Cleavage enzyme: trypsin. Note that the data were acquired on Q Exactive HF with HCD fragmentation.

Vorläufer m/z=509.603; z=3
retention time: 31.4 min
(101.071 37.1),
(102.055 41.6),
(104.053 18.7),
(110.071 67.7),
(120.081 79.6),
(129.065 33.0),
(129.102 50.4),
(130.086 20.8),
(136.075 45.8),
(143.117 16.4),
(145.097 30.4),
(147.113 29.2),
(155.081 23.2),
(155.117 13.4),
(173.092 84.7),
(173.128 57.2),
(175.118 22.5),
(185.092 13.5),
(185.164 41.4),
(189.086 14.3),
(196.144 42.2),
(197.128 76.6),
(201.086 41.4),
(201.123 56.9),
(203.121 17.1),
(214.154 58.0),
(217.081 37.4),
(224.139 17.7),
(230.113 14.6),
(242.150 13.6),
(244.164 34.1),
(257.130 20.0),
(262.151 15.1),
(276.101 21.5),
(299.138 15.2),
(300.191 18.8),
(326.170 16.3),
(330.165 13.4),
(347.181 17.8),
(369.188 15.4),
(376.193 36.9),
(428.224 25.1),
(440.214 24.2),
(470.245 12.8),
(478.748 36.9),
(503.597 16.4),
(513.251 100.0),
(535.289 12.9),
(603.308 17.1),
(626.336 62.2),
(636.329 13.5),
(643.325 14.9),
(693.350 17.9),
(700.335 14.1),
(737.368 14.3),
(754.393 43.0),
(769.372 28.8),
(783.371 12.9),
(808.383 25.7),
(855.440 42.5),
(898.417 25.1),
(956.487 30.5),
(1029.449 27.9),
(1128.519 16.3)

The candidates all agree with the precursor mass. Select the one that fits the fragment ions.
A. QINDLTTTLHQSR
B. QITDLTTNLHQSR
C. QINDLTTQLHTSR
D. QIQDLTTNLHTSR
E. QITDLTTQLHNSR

Select E (QITDLTTQLHNSR). Count the b and y ions that match: 4 for A, 10 for B, 4 for C, 4 for D and 14 for E.

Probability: 99%
What each peak is:
101.07  a1
110.07  immonium H
175.12  y1
214.15  a2
224.14  b2-H2O
242.15  b2
257.13  y4²⁺
262.15  y2
326.17  b3-NH3
330.17  int ITD
369.19  y6-NH3²⁺
376.19  y3
428.22  y7²⁺
440.21  b4-H2O
478.75  y8²⁺
503.60  precursor-H2O³⁺
513.25  y4
535.29  y9²⁺
626.34  y5
643.33  y11²⁺
737.37  y6-NH3
754.39  y6
855.44  y7
956.49  y8